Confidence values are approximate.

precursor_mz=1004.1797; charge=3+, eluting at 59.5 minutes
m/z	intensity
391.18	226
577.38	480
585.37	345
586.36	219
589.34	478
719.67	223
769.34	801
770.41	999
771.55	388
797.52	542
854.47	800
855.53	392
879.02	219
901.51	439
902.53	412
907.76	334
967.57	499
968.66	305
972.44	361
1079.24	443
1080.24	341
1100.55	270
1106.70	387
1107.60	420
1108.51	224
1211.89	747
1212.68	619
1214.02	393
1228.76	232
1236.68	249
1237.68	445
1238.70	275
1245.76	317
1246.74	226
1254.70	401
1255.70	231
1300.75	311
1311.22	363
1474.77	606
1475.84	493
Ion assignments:
  391.18 y3
  585.37 y5
  589.34 b5
  719.67 b13^2
  769.34 b14^2
  797.52 y7 or b15^2
  854.47 y8
  855.53 y8 M+1
  879.02 b16^2
  907.76 b17^2
  967.57 y9
  968.66 y9 M+1
  1079.24 b20^2
  1100.55 b10
  1107.60 b21^2
  1211.89 y23^2
  1214.02 b23^2
  1236.68 y12-18
  1254.70 y12
  1255.70 y12 M+1
  1300.75 b12
  1474.77 y14
  1475.84 y14 M+1
Suggested sequence: KAEFLPESVVAEHVGYGMVLGPDGHPFK, almost certain
Modifications: none; Bonds covered: 12 of 27; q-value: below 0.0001; Precursor neutral mass: 3009.517 Da; Residues whose order the peaks leave open: K1-L5, P6-V10, A11-E12, G15-Y16, M18-V19, P22-D23, G24-H25, P26-K28

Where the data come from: Sample from Cutibacterium granulosum DSM 20700. For digestion, trypsin was used. Instrument: Orbitrap Fusion Lumos (fragmentation by CID). Fragment tolerance: 0.5 m/z.